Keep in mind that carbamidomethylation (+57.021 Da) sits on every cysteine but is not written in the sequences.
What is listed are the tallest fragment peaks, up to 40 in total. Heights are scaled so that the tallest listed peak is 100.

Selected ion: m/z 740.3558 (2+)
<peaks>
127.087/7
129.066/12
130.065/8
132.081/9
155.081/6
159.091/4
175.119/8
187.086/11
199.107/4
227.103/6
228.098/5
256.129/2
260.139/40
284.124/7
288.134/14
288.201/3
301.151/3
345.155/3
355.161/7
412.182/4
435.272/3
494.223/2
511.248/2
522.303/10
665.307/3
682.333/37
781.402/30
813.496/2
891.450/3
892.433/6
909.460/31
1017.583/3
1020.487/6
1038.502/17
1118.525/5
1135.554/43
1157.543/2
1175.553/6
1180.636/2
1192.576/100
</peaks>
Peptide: TWGPEQVCSFLR (near certain)
Modifications: only the fixed ones
Calculated mass: 1478.6976 Da
Intensity explained: 87%
Bond coverage: 10 of 11
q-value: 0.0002
Observed mass: 1478.697 Da
Peak identities: 1192.576: y10+; 1135.554: y9+; 260.139: a2+; 682.333: y5+; 909.460: y7+; 781.402: y6+; 1038.502: y8+; 288.134: b2+; 522.303: y4+; 175.119: y1+; 127.087: GP-CO internal; 284.124: GPE internal; 355.161: PEQ internal; 155.081: GP internal; 1020.487: y8-H2O+; 1175.553: y10-NH3+; 227.103: PE internal; 892.433: y7-NH3+; 1118.525: y9-NH3+; 412.182: GPEQ internal; 159.091: Imm-W; 199.107: PE-CO internal; 288.201: y2+; 435.272: y3+; 345.155: b3+; 891.450: y7-H2O+; 665.307: y5-NH3+

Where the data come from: The digestion used trypsin. The experiment used Orbitrap Fusion Lumos as its mass spectrometer.